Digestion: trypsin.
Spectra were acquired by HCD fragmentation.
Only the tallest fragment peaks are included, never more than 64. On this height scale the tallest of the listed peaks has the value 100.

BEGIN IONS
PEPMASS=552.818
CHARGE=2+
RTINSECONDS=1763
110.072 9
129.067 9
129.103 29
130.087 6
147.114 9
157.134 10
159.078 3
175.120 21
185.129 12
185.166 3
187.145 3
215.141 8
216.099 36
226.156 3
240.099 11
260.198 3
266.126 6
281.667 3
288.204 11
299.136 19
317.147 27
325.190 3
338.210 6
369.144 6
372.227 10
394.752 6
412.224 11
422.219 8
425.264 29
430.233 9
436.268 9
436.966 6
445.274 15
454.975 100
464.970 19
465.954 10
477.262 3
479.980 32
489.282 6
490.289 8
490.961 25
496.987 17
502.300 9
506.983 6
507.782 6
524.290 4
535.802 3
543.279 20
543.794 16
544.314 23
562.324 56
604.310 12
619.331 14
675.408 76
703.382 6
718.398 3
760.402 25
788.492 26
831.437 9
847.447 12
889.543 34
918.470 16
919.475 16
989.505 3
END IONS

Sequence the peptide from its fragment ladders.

The precursor ion at m/z 552.818 carries charge 2+, so its neutral mass is 1103.621 Da.

The y series is read from the C-terminus and starts from water plus a proton (19.018):
y1 175.120: +156.102 = R
y2 288.204: +113.084 = L/I
y3 425.264: +137.060 = H
y4 562.324: +137.060 = H
y5 675.408: +113.084 = L/I
y6 788.492: +113.084 = L/I
y7 889.543: +101.051 = T
Interval from the last y ion to the full peptide (MH+): 215.09 = possibly N + T, or Q + S

The b series goes from the N-terminus, and its starting value is a proton (1.007):
b2 216.099: +215.092 = possibly N + T, or Q + S
b3 317.147: +101.048 = T
b4 430.233: +113.086 = L/I

What the steps support is [215.092 Da]TLLHHLR; they leave the rest open. L is written for L/I.

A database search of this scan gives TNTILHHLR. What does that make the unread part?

Gap 215.092 -> TN (215.091)
Peptide mass: 1103.620 Da (calculated).

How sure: 0.99
Peak labels: 175.120: y1, 288.204: y2, 425.264: y3, 562.324: y4, 281.667: y4(2+), 675.408: y5, 338.210: y5(2+), 788.492: y6, 394.752: y6(2+), 889.543: y7, 445.274: y7(2+), 502.300: y8(2+), 216.099: b2, 317.147: b3, 430.233: b4, 436.268: y7-H2O(2+), 299.136: b3-H2O, 412.224: b4-H2O, 544.314: prec-NH3(2+), 187.145: internal-TI-CO, 215.141: internal-TI, 110.072: imm(H)